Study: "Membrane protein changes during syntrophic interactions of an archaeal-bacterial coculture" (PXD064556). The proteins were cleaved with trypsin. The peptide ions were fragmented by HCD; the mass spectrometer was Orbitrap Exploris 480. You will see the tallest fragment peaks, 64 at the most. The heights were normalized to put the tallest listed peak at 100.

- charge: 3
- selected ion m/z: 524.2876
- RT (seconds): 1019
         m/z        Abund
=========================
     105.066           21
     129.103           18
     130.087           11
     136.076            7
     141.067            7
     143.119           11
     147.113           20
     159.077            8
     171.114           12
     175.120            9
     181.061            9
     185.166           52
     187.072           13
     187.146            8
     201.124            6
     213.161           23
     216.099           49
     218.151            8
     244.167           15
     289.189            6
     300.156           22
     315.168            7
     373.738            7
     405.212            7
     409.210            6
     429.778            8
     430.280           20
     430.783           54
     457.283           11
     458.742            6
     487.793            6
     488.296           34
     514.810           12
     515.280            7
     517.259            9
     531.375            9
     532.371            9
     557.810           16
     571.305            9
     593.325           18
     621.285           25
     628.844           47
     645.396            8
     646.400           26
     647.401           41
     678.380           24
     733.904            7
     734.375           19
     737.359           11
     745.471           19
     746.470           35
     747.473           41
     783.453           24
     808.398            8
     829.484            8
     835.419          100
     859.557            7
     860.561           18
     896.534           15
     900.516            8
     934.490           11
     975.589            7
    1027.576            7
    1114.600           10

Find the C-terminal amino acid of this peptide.
Lysine, written K.

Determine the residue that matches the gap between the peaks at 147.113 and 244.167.
A gap of 97.054 fits proline (P), residue mass 97.053.

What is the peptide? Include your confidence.
#1 SQVAASMLSARPQPK - 99%

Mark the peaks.
216.099	b2
628.844	y12++
678.380	y13++
783.453	y7
147.113	y1
593.325	y11++
129.103	y1-H2O
557.810	y10++
896.534	y8
244.167	y2
130.087	y1-NH3
1114.600	y10
315.168	b3
1027.576	y9

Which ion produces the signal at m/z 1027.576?
m/z 1027.576, ion y9, the last 9 residues (MLSARPQPK), charge 1+.

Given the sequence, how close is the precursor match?
By calculation the m/z is 524.2838, which means an error of +7.2 ppm.

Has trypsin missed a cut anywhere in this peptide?
Zero missed sites.

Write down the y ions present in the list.
y1, y2, y7, y8, y9, y10, y11, y12 and y13.